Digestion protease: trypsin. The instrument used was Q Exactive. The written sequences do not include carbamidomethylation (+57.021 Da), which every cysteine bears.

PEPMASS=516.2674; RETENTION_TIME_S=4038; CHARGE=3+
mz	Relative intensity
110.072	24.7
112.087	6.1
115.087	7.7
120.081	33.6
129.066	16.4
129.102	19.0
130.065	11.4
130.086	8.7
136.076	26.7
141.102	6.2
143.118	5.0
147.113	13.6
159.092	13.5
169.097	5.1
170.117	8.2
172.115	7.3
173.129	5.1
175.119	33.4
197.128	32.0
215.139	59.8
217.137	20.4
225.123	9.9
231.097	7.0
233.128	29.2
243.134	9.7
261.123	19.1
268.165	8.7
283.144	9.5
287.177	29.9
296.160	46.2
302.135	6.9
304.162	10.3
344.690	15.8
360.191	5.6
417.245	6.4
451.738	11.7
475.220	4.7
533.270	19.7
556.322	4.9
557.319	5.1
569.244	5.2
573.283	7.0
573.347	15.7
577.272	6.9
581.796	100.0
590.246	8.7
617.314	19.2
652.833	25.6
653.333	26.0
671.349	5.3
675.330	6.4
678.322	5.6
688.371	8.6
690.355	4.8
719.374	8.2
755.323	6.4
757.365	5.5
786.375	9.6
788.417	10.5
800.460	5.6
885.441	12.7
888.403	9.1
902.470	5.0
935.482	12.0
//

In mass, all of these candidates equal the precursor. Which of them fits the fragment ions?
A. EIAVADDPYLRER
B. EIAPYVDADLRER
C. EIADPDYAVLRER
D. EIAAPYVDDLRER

D
The matched b and y ions number 7 for A, 9 for B, 7 for C and 13 for D.

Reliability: confident
Peak assignments:
112.09,imm. R-17
136.08,imm. Y
141.10,int. AP-28
169.10,int. AP
175.12,y1
215.14,a2
225.12,b2-18
233.13,int. PY-28
243.13,b2
261.12,int. PY
287.18,y4^2+
296.16,b3-18
304.16,y2
344.69,y5^2+
360.19,int. PYV
451.74,y7^2+
475.22,int. PYVD
533.27,y8^2+
556.32,y4-17
573.28,y9-17^2+
573.35,y4
581.80,y9^2+
590.25,int. PYVDD
617.31,y10^2+
652.83,y11^2+
653.33,y11^2+ isotope
671.35,y5-17
678.32,b12-17^2+
688.37,y5
786.38,y6-17
885.44,y7-17
902.47,y7